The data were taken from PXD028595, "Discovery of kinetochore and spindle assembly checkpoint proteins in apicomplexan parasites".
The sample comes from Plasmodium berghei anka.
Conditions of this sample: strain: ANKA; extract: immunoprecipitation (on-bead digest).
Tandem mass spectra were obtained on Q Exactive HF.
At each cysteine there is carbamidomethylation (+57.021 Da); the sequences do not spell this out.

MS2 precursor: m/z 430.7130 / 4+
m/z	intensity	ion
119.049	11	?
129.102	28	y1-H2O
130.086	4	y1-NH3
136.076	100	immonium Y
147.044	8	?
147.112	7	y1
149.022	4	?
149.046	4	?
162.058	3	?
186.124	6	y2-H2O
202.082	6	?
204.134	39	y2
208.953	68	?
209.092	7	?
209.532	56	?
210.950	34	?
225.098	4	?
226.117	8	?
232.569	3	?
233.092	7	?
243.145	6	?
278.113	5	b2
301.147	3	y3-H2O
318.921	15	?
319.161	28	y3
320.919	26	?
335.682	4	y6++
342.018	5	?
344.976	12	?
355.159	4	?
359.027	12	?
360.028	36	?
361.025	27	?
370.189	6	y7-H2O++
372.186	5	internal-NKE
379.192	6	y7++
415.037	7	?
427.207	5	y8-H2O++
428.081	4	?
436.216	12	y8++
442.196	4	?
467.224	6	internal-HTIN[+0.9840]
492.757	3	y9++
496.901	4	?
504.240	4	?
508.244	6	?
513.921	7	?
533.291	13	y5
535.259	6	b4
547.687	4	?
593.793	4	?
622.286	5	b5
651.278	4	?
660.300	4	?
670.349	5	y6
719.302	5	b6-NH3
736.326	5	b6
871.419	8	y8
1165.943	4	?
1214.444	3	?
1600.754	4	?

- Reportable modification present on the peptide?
  Yes, the peptide bears deamidation on N13.

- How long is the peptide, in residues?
  It has 15 residues.

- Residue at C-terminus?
  That is lysine (K).

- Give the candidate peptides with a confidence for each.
  YNKESNINSHTIN[+0.9840]GK
Conf.: near certain

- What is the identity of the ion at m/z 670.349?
  The peak at m/z 670.349 belongs to y6, i.e. the last 6 residues (HTINGK), charge 1+.

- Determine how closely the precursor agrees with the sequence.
  Using the theoretical m/z of 430.7129, one obtains an error of +0.3 ppm.

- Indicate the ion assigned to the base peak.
  The ion observed at m/z 136.076 is immonium Y. It represents the immonium ion of tyrosine.